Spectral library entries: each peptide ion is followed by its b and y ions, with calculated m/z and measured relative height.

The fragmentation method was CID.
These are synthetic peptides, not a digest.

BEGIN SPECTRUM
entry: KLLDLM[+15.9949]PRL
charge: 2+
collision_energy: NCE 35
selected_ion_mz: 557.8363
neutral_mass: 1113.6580
mass/charge	norm. int.	label
242.186	11	b2
288.203	1	y2
292.194	1	b5++
323.191	1	y5++
355.270	12	b3
365.712	1	b6++
380.705	1	y6++
385.256	26	y3
414.238	1	b7++
437.247	2	y7++
470.297	48	b4
492.289	18	b8++
493.789	4	y8++
532.291	20	y4
583.381	8	b5
645.375	71	y5
730.417	11	b6
760.402	52	y6
827.470	1	b7
873.486	100	y7
983.571	1	b8
986.570	61	y8
END SPECTRUM

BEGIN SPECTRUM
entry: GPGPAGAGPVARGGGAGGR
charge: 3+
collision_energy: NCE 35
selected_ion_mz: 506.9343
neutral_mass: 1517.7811
mass/charge	norm. int.	label
155.081	5	b2
175.119	1	y1
209.114	1	y5++
212.103	4	b3
266.135	1	y7++
289.162	1	y3
309.156	2	b4
344.186	2	y8++
360.199	1	y4
380.193	19	b5
417.220	1	y5
429.239	1	y10++
474.242	2	y6
477.765	13	y11++
506.276	1	y12++
523.281	1	b13++
531.263	5	y7
541.794	28	y13++
551.791	1	b14++
565.273	2	b8
570.305	100	y14++
605.824	34	y15++
615.821	1	b16++
644.331	1	b17++
654.350	20	y16++
662.326	1	b9
682.861	60	y17++
687.365	1	y8
731.387	1	y18++
758.402	1	y9
761.394	1	b10
832.431	1	b11
857.470	1	y10
1210.640	1	y15
END SPECTRUM

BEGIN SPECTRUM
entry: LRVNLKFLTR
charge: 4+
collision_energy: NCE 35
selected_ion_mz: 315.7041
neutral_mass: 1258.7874
mass/charge	norm. int.	label
135.600	10	b2++
138.587	1	y2++
175.119	10	y1
185.134	4	b3++
242.156	20	b4++
242.166	20	b6+++
259.838	13	y6+++
268.663	4	y4++
270.192	26	b2
276.167	68	y2
297.852	21	y7+++
298.698	9	b5++
330.875	17	y8+++
332.711	17	y5++
362.566	6	b9+++
362.745	6	b6++
369.261	6	b3
382.908	100	y9+++
389.251	57	y3
389.253	57	y6++
436.279	15	b7++
446.274	18	y7++
483.304	8	b4
492.821	8	b8++
495.808	24	y8++
536.319	5	y4
596.388	1	b5
664.414	1	y5
END SPECTRUM

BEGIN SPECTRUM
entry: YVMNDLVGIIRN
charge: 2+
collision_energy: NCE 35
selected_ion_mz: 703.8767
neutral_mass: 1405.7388
mass/charge	norm. int.	label
263.139	9	b2
289.162	15	y2
394.180	3	b3
402.246	54	y3
507.291	3	y9++
508.222	4	b4
515.330	11	y4
572.352	100	y5
622.345	3	y11++
623.249	10	b5
637.850	59	b11++
671.420	34	y6
736.333	8	b6
784.504	12	y7
835.402	24	b7
892.423	5	b8
899.531	9	y8
1005.507	30	b9
1013.574	20	y9
1118.591	16	b10
1144.614	34	y10
1243.683	1	y11
1274.693	1	b11
END SPECTRUM

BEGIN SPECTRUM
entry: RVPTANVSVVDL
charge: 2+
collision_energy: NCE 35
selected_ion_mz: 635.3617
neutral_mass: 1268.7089
mass/charge	norm. int.	label
247.129	20	y2
256.177	6	b2
320.182	1	b6++
346.197	22	y3
353.230	1	b3
369.716	2	b7++
413.233	3	b8++
445.266	9	y4
462.767	45	b9++
512.301	100	b10++
525.314	5	b5
532.298	14	y5
569.814	71	b11++
639.357	1	b6
738.426	28	b7
745.409	2	y7
816.446	1	y8
825.458	12	b8
917.494	1	y9
924.526	81	b9
1014.547	10	y10
1023.595	42	b10
1113.615	1	y11
1138.621	6	b11
END SPECTRUM

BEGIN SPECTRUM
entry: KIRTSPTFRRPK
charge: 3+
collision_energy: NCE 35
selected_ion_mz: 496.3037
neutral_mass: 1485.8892
mass/charge	norm. int.	label
147.113	6	y1
242.186	6	b2
244.166	23	y2
250.171	2	b4++
278.688	15	y4++
342.214	9	b6++
352.222	27	y5++
392.737	24	b7++
398.287	29	b3
400.267	28	y3
402.746	19	y6++
451.272	62	y7++
466.272	27	b8++
494.788	1	y8++
499.335	3	b4
544.322	36	b9++
545.312	84	y9++
556.368	13	y4
586.367	10	b5
622.373	100	b10++
623.362	52	y10++
670.899	54	b11++
679.904	74	y11++
683.420	2	b6
703.436	8	y5
784.468	9	b7
804.484	1	y6
931.536	4	b8
1087.637	3	b9
1089.616	1	y9
END SPECTRUM

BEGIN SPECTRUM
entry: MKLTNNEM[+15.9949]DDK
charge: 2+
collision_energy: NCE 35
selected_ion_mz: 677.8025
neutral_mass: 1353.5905
mass/charge	norm. int.	label
260.143	24	b2
262.140	31	y2
327.126	1	y5++
373.227	25	b3
377.167	6	y3
384.147	1	y6++
416.205	1	b7++
441.169	1	y7++
474.274	10	b4
524.202	13	y4
547.236	1	b9++
548.235	2	y9++
588.317	5	b5
604.750	2	b10++
612.282	17	y10++
653.245	10	y5
702.360	3	b6
767.288	14	y6
831.403	8	b7
881.331	28	y7
978.438	4	b8
982.378	72	y8
1093.465	49	b9
1095.462	100	y9
1208.492	17	b10
1223.557	2	y10
END SPECTRUM

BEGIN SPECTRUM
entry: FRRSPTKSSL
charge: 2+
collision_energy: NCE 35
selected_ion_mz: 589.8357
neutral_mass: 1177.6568
mass/charge	norm. int.	label
219.134	12	y2
268.158	1	y5++
304.177	12	b2
306.166	4	y3
373.209	4	b6++
434.261	47	y4
437.256	100	b7++
460.278	45	b3
480.772	13	b8++
516.301	71	y9++
535.309	7	y5
547.310	23	b4
632.361	45	y6
644.363	3	b5
719.393	45	y7
745.410	11	b6
873.505	3	b7
875.495	48	y8
END SPECTRUM

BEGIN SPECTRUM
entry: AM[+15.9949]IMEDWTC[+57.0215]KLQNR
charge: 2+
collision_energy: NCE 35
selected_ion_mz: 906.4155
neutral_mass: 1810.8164
mass/charge	norm. int.	label
289.162	3	y2
332.164	14	b3
417.220	25	y3
460.243	5	y7++
463.204	3	b4
530.305	36	y4
553.282	5	y8++
592.247	8	b5
610.796	11	y9++
641.767	4	b10++
658.399	24	y5
675.317	14	y10++
707.274	17	b6
740.837	15	y11++
762.338	2	b12++
797.379	38	y12++
818.430	38	y6
819.360	11	b13++
870.897	25	y13++
919.478	41	y7
1105.557	100	y8
1154.432	2	b9
1220.584	39	y9
1282.526	5	b10
1349.627	25	y10
1395.611	10	b11
1480.667	17	y11
1523.669	8	b12
1593.751	6	y12
1637.712	6	b13
END SPECTRUM

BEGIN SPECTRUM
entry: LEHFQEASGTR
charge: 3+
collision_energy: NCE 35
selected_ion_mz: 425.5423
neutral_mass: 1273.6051
mass/charge	norm. int.	label
167.098	1	y3++
175.119	1	y1
210.614	7	y4++
243.134	3	b2
246.132	5	y5++
264.134	1	b4++
276.167	6	y2
310.654	2	y6++
328.164	14	b5++
333.188	34	y3
374.683	4	y7++
380.193	6	b3
392.685	32	b6++
420.220	100	y4
428.203	1	b7++
448.217	3	y8++
471.719	20	b8++
491.257	29	y5
500.230	1	b9++
516.747	5	y9++
527.261	3	b4
550.754	1	b10++
581.268	6	y10++
620.300	11	y6
655.320	11	b5
748.358	1	y7
784.362	9	b6
855.400	5	b7
895.427	1	y8
999.453	1	b9
END SPECTRUM

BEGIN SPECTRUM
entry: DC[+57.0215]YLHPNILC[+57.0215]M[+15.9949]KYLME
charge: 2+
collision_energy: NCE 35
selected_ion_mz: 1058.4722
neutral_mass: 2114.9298
mass/charge	norm. int.	label
392.185	1	y3
439.128	17	b3
507.229	1	b8++
552.212	13	b4
552.250	13	y8++
555.248	5	y4
563.771	2	b9++
608.792	1	y9++
683.343	15	y5
689.271	81	b5
714.340	2	y11++
717.304	3	b11++
781.352	5	b12++
782.870	16	y12++
786.324	3	b6
830.379	14	y6
839.412	8	y13++
862.883	54	b13++
900.367	8	b7
919.425	71	b14++
984.946	100	b15++
990.409	16	y7
1000.959	53	y15++
1013.451	44	b8
1103.493	14	y8
1126.535	61	b9
1216.577	10	y9
1286.566	25	b10
1330.620	4	y10
1427.673	89	y11
1433.601	21	b11
1561.696	15	b12
1564.732	11	y12
1677.816	1	y13
1724.759	1	b13
1837.843	1	b14
1840.879	1	y14
END SPECTRUM

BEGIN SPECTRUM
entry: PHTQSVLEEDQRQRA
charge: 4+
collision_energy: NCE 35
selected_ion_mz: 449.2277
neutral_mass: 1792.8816
mass/charge	norm. int.	label
177.443	1	y4+++
232.616	1	b4++
235.119	1	b2
246.156	1	y2
258.472	1	y6+++
265.662	1	y4++
276.132	3	b5++
301.486	1	y7+++
325.666	14	b6++
329.691	15	y5++
336.167	1	b3
344.500	1	y8+++
374.215	1	y3
382.195	31	y9+++
382.208	31	b7++
387.204	1	y6++
415.218	1	y10+++
444.229	1	y11+++
451.726	1	y7++
464.225	2	b4
474.232	1	b12+++
486.915	1	y12+++
511.251	1	b9++
516.247	26	y8++
516.918	16	b13+++
520.597	1	y13+++
530.316	1	y4
551.257	9	b5
566.284	1	y14+++
568.765	3	b10++
568.952	3	b14+++
572.789	100	y9++
622.323	6	y10++
650.326	8	b6
658.374	1	y5
665.839	4	y11++
763.410	1	b7
780.392	1	y13++
892.452	1	b8
END SPECTRUM